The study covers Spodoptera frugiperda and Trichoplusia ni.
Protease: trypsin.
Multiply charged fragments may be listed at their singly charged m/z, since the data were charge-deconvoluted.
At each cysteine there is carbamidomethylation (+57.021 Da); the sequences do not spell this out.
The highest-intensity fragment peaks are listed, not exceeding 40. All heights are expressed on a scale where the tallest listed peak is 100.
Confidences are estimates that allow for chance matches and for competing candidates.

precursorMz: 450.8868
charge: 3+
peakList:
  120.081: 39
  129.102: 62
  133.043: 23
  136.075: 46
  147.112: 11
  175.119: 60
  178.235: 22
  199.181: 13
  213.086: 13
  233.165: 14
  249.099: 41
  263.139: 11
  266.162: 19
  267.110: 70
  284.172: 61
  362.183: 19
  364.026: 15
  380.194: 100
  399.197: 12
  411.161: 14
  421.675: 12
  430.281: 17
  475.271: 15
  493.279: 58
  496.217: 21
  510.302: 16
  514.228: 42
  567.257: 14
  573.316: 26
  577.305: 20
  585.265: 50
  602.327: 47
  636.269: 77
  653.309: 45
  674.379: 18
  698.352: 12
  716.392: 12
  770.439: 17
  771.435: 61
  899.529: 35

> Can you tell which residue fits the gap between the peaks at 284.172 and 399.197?
The difference is 115.025, which corresponds to aspartate (D), residue mass 115.027.

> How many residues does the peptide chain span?
The peptide has 11 residues.

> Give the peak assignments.
147.112 y1, 284.172 y2, 399.197 y3, 514.228 y4, 585.265 y5, 698.352 y6, 267.110 b2, 380.194 b3, 493.279 b4, 653.309 b5, 129.102 y1-H2O, 266.162 y2-H2O, 496.217 y4-H2O, 567.257 y5-H2O, 249.099 b2-H2O, 362.183 b3-H2O, 475.271 b4-H2O, 133.043 immonium C(cam)

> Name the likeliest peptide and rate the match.
EHILCLADDHK
Reliability: very high, 99%

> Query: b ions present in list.
b2, b3, b4 and b5.

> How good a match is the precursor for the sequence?
theoretical_mz=450.8872; error=-0.9 ppm.

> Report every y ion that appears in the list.
y1, y2, y3, y4, y5 and y6.